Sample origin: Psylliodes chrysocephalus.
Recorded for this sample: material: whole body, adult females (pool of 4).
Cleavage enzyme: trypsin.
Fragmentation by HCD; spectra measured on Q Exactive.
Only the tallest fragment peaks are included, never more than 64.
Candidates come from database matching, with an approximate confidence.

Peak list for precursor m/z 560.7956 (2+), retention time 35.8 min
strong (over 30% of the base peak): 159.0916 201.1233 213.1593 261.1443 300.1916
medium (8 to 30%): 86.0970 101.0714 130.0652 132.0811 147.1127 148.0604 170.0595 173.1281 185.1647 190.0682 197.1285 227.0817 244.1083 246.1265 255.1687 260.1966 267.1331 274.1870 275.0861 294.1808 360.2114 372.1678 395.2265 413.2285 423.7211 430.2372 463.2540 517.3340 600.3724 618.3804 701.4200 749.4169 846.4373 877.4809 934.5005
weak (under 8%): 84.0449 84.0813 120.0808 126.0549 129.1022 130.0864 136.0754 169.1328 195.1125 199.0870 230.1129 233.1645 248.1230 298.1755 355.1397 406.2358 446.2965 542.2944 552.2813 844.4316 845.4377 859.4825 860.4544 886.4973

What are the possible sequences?
WGQMTASVLK
How sure: 99%

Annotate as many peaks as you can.
- int SVL, 300.1916
- imm(W), 159.0916
- imm(L/I), 86.0970
- y9, 934.5005
- y1, 147.1127
- y7, 749.4169
- imm(Q), 101.0714
- y6-H2O, 600.3724
- y6, 618.3804
- y5, 517.3340
- b2, 244.1083
- y2, 260.1966
- b3, 372.1678
- y8, 877.4809
- y8-H2O^2+, 430.2372
- y1-H2O, 129.1022
- precursor-NH3^2+, 552.2813
- y4, 446.2965
- b3-NH3, 355.1397
- imm(Q-NH3), 84.0449
- y8-NH3, 860.4544
- imm(K-NH3), 84.0813
- y1-NH3, 130.0864

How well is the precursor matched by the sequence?
Using the theoretical m/z of 560.7946, one obtains an error of +1.8 ppm.

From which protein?
palmitoyl-protein hydrolase (PSYICH_LOCUS15624, A0A9P0DER5), residues 173 to 182.